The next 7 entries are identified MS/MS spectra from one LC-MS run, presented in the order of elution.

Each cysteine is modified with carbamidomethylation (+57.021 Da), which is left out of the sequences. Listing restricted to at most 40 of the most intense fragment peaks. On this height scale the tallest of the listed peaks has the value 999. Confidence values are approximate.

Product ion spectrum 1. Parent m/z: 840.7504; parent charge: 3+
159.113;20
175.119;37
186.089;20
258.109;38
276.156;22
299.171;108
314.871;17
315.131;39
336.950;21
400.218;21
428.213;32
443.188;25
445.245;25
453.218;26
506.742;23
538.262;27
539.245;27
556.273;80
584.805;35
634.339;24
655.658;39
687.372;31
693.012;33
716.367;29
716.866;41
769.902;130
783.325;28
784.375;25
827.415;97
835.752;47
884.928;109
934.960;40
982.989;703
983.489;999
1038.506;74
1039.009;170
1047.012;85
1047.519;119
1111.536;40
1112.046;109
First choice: IGQEQPVDDAAEVPQREPEKER, 90%
Ion assignments: 175.119 -> y(1), 186.089 -> internal GQ, 258.109 -> internal QE, 299.171 -> b(3), 315.131 -> internal GQE, 400.218 -> a(4), 428.213 -> b(4), 443.188 -> internal GQEQ, 538.262 -> b(5)-H2O, 539.245 -> b(5)-NH3, 556.273 -> b(5), 584.805 -> y(9)++, 634.339 -> y(10)++, 769.902 -> y(13)++, 827.415 -> y(14)++, 884.928 -> y(15)++, 982.989 -> y(17)++, 983.489 -> y(17)++ M+1, 1038.506 -> y(18)-NH3++, 1039.009 -> y(18)-NH3++ M+1, 1047.012 -> y(18)++, 1047.519 -> y(18)++ M+1, 1111.536 -> y(19)++

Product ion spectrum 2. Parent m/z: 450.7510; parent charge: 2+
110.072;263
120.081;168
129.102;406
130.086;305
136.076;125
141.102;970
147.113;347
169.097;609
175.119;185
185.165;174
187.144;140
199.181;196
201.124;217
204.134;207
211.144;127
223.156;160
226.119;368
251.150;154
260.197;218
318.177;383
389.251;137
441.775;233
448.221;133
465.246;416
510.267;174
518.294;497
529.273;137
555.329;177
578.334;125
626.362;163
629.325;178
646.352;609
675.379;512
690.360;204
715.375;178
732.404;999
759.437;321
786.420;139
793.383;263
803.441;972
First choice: PAGPLFNGK, 99%
Ion assignments: 120.081 -> immonium F, 129.102 -> y(1)-H2O, 130.086 -> y(1)-NH3, 141.102 -> a(2), 147.113 -> y(1), 169.097 -> b(2), 204.134 -> y(2), 211.144 -> internal PL, 226.119 -> b(3), 318.177 -> y(3), 448.221 -> y(4)-NH3, 465.246 -> y(4), 578.334 -> y(5), 675.379 -> y(6), 715.375 -> y(7)-NH3, 732.404 -> y(7), 786.420 -> y(8)-NH3, 803.441 -> y(8)

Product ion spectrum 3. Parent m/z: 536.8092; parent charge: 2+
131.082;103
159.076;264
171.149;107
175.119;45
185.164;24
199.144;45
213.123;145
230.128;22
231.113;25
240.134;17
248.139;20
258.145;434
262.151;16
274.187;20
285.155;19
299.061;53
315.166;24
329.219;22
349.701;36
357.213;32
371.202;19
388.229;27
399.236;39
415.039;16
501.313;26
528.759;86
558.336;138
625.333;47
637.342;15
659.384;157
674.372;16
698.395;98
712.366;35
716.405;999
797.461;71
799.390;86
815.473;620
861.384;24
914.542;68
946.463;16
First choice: SAVVGTGLNVR, 99%
Ion assignments: 131.082 -> a(2), 159.076 -> b(2), 171.149 -> internal VV-CO, 175.119 -> y(1), 199.144 -> internal VV, 240.134 -> b(3)-H2O, 258.145 -> b(3), 274.187 -> y(2), 285.155 -> internal GLN, 315.166 -> internal VGTG, 329.219 -> a(4), 349.701 -> y(7)-H2O++, 357.213 -> b(4), 371.202 -> y(3)-NH3, 388.229 -> y(3), 399.236 -> y(8)-H2O++, 501.313 -> y(4), 558.336 -> y(5), 659.384 -> y(6), 698.395 -> y(7)-H2O, 716.405 -> y(7), 797.461 -> y(8)-H2O, 815.473 -> y(8), 914.542 -> y(9)

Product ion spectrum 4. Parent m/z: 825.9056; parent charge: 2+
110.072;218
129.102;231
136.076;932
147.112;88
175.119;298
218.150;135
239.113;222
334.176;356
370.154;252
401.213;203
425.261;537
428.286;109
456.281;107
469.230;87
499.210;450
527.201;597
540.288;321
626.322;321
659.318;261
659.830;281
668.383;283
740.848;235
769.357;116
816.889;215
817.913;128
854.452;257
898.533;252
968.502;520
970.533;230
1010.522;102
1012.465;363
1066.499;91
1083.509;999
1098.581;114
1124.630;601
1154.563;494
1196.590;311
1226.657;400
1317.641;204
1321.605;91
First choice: LGYYADNWKDHLR, 99%
Ion assignments: 110.072 -> immonium H, 136.076 -> immonium Y, 175.119 -> y(1), 334.176 -> b(3), 425.261 -> y(3), 540.288 -> y(4), 659.318 -> y(10)++, 668.383 -> y(5), 740.848 -> y(11)++, 769.357 -> y(12)++, 968.502 -> y(7), 1066.499 -> y(8)-NH3, 1154.563 -> y(9), 1317.641 -> y(10)

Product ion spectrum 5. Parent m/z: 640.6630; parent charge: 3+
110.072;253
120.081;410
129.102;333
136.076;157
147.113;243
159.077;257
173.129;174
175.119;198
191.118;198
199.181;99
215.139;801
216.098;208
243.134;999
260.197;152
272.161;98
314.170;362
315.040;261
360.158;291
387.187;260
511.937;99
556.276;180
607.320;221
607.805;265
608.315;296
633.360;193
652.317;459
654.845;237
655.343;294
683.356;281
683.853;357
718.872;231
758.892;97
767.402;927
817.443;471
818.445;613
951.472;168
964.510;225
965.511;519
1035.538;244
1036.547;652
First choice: TGLDPAGPLFNGKPHQDR, 99%
Ion assignments: 110.072 -> immonium H, 120.081 -> immonium F, 159.077 -> b(2), 175.119 -> y(1), 272.161 -> b(3), 387.187 -> b(4), 652.317 -> y(5), 654.845 -> y(11)++, 655.343 -> y(11)++ M+1, 683.356 -> b(14)++, 683.853 -> b(14)++ M+1, 718.872 -> y(13)++, 758.892 -> y(14)-NH3++, 767.402 -> y(14)++, 951.472 -> y(8)

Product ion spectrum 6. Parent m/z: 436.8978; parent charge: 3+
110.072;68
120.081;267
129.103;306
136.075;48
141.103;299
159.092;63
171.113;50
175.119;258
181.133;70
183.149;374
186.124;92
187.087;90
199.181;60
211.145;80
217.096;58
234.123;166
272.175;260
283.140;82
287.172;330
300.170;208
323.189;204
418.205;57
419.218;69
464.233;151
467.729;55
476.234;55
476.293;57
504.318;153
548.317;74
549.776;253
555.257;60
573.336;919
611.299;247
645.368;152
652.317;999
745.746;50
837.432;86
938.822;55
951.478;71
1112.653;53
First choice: PLFNGKPHQDR, 99%
Ion assignments: 110.072 -> immonium H, 120.081 -> immonium F, 175.119 -> y(1), 183.149 -> a(2), 211.145 -> b(2), 418.205 -> y(3), 419.218 -> y(7)++, 467.729 -> y(8)-NH3++, 549.776 -> y(9)++, 555.257 -> y(4), 652.317 -> y(5), 837.432 -> y(7), 951.478 -> y(8)

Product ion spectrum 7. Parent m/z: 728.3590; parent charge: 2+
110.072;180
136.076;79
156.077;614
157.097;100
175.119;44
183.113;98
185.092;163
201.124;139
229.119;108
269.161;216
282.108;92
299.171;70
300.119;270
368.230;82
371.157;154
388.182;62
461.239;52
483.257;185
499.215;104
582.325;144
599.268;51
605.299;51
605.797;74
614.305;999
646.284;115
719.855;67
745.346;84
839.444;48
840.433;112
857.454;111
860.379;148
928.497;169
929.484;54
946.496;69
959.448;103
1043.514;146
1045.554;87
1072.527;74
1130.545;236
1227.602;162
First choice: LDPSDAQFVDVIH, 99%
Ion assignments: 110.072 -> immonium H, 156.077 -> y(1), 157.097 -> internal PS-CO, 185.092 -> internal PS, 201.124 -> a(2), 229.119 -> b(2), 269.161 -> y(2), 282.108 -> internal DPS-H2O, 300.119 -> internal DPS, 368.230 -> y(3), 371.157 -> internal PSDA, 461.239 -> internal FVDV, 483.257 -> y(4), 499.215 -> internal PSDAQ, 582.325 -> y(5), 599.268 -> b(6), 605.299 -> y(11)-H2O++, 605.797 -> y(11)-NH3++, 614.305 -> y(11)++, 646.284 -> internal PSDAQF, 839.444 -> y(7)-H2O, 840.433 -> y(7)-NH3, 857.454 -> y(7), 928.497 -> y(8), 1043.514 -> y(9), 1130.545 -> y(10), 1227.602 -> y(11)

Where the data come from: Sampled organism(s): Homo sapiens. Note that fragmentation was by HCD.